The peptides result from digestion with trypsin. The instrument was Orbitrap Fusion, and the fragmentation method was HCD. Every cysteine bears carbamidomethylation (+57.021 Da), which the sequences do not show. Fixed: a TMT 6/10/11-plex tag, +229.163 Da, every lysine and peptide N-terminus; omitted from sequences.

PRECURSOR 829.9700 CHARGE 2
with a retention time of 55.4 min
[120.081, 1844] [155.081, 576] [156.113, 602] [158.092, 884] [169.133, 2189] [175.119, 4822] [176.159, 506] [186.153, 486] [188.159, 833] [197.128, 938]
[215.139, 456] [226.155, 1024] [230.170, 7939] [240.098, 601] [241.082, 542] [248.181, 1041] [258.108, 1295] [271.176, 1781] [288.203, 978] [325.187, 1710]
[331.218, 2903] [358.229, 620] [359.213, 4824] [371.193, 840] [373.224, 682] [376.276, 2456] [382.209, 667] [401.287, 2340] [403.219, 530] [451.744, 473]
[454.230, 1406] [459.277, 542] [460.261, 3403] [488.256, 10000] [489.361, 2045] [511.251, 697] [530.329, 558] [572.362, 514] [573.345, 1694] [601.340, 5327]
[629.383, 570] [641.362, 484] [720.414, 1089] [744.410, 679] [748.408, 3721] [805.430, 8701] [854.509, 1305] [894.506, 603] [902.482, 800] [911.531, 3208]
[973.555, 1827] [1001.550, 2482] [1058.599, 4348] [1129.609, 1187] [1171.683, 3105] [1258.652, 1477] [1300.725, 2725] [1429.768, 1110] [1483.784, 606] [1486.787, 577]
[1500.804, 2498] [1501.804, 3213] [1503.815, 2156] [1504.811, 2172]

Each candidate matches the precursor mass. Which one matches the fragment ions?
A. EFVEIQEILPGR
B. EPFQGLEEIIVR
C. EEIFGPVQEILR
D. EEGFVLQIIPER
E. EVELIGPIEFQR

C = EEIFGPVQEILR.

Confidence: near certain
Ion assignments:
y(1)	175.12
y(2)	288.20
y(3)	401.29
y(4)	530.33
y(7)	854.51
y(8)	911.53
y(9)	1058.60
y(10)	1171.68
y(11)	1300.73
b(1)	359.21
b(2)	488.26
b(3)	601.34
b(4)	748.41
b(5)	805.43
b(6)	902.48
b(7)	1001.55
b(8)	1129.61
b(9)	1258.65
y(1)-NH3	158.09
y(2)-NH3	271.18
y(5)-NH3	641.36
y(8)-NH3	894.51
a(1)	331.22
a(2)	460.26
a(3)	573.35
a(4)	720.41
a(7)	973.56
GP internal	155.08
PV-CO internal	169.13
PV internal	197.13
QE-H2O internal	240.10
QE internal	258.11
PVQ internal	325.19
QEI internal	371.19
GPVQ internal	382.21
PVQE internal	454.23
imm(F)	120.08
intact tag	230.17